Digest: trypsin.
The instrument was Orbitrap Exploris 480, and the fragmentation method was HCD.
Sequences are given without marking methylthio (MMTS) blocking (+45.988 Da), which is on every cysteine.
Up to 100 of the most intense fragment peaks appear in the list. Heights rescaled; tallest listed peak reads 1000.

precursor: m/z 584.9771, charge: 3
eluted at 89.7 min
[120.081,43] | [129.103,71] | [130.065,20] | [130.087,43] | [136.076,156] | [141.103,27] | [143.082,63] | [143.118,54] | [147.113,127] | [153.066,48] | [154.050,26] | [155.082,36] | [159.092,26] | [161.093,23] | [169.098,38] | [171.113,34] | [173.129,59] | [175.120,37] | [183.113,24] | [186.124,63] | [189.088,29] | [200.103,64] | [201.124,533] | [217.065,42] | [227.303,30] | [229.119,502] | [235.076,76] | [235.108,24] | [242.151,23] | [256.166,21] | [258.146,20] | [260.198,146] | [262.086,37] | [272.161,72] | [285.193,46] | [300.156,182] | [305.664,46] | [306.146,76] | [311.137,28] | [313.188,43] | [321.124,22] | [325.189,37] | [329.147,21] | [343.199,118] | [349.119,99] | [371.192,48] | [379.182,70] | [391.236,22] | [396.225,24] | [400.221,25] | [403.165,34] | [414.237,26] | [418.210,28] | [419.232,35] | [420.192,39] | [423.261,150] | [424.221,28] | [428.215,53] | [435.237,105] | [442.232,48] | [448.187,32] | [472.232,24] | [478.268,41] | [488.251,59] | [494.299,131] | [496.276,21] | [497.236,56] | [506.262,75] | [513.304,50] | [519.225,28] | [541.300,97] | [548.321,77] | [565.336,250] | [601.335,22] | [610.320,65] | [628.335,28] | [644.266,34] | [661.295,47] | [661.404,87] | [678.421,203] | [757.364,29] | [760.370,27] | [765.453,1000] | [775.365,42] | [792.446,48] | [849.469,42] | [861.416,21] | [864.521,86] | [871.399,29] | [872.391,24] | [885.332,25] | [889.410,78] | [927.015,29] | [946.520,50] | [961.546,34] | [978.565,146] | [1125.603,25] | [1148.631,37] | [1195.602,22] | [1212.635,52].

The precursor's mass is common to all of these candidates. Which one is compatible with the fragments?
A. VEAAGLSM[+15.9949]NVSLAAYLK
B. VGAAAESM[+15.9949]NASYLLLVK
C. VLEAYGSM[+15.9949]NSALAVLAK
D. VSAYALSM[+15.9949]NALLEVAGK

Answer: A

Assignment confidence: 99%
Peak labels:
y1-18	129.103
y1-17	130.087
immonium Y	136.076
int AA	143.082
int GL-28	143.118
y1	147.113
int GL	171.113
int AAG	200.103
a2	201.124
int SM[+15.9949]-18	217.065
b2	229.119
int SM[+15.9949]	235.076
int AY	235.108
int AGL	242.151
int LAA	256.166
int GLS	258.146
y2	260.198
int M[+15.9949]N	262.086
a3	272.161
b3	300.156
int AAY	306.146
int AAGL	313.188
int EAAG	329.147
a4	343.199
int SM[+15.9949]N	349.119
b4	371.192
a5	400.221
int NVSL	414.237
int LAAY	419.232
y3	423.261
b5	428.215
int SM[+15.9949]NV	448.187
y4	494.299
a6	513.304
b6	541.300
y5	565.336
b7-18	610.320
b7	628.335
y6	678.421
b8-18	757.364
y7	765.453
b8	775.365
a9	861.416
y8	864.521
b9-18	871.399
b9-17	872.391
b9	889.410
y9-17	961.546
y9	978.565
y10	1125.603
y11-64	1148.631
y11-17	1195.602
y11	1212.635